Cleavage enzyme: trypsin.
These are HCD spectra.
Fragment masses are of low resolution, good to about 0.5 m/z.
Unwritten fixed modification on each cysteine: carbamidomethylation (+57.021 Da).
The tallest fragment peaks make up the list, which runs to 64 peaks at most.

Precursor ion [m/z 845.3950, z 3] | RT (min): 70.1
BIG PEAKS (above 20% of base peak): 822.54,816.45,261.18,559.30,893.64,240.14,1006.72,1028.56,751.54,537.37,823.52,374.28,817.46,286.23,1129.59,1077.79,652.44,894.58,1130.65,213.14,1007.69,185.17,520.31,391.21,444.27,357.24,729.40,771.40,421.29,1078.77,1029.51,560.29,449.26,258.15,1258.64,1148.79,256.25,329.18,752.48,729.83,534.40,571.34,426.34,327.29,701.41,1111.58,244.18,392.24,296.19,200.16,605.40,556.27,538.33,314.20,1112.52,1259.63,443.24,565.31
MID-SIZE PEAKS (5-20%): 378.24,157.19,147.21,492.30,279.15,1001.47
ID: KEPACDDPDTEQAALAAVDYINK
Assignment confidence: 0.99
Mods: only the fixed ones; Formula: C107H168N28O41S; Monoisotopic mass: 2533.1642 Da; Precursor error: -0.4 ppm; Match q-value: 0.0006; Neutral mass: 2533.163 Da; Order taken from the database: K1-E2, P3-A4, C5-D6, P8-D9
Peak assignments:
mz,ion
822.54,y7
816.45,b7
261.18,y2
893.64,y8
1006.72,y9
1028.56,b9
751.54,y6
537.37,y4
823.52,y7 13C
374.28,y3
817.46,b7 13C
1129.59,b10
1077.79,y10
652.44,y5
894.58,y8 13C
1130.65,b10 13C
1007.69,y9 13C
729.40,b13++
1078.77,y10 13C
1029.51,b9 13C
258.15,b2
1258.64,b11
1148.79,y11
752.48,y6 13C
426.34,b4
327.29,a3
701.41,b6
1111.58,b10-H2O
244.18,y2-NH3
538.33,y4 13C
1259.63,b11 13C
565.31,b10++
147.21,y1